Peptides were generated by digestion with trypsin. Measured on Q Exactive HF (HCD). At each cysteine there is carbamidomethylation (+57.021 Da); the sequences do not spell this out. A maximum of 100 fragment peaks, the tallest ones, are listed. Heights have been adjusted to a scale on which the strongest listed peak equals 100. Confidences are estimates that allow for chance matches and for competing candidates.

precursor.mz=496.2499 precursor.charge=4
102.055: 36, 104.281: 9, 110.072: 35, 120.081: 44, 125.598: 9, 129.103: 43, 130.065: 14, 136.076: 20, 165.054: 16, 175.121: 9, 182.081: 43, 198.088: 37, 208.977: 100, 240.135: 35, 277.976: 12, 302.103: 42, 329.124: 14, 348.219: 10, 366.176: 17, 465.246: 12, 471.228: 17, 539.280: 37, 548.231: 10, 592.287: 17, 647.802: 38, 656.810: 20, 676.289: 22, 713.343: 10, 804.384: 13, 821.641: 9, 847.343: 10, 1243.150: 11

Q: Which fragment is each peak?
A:
ion	m/z
y10-H2O 2+	647.802
b5-H2O	539.280
a1	102.055
b2-H2O	240.135
H immonium	110.072
y5	676.289
y10 2+	656.810
y9 2+	592.287
y7 2+	471.228
y6	804.384
y11 2+	713.343
y4	548.231
y1	175.121

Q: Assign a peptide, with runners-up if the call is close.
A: EKEGLLEELHKQDEER
Confidence: 99%

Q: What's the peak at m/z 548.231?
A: m/z 548.231, ion y4, the last 4 residues (DEER), charge 1+.

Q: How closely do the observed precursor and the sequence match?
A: Calculation gives m/z 496.2511, hence an error of -2.4 ppm.

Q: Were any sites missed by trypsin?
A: Missed cleavages: 2; C-terminal to K2 and K11.

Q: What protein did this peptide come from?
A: Heat stress transcription factor A-4a (HSFA4A, O49403), residues 141 to 156 (not unique: other genes encoding it, 2).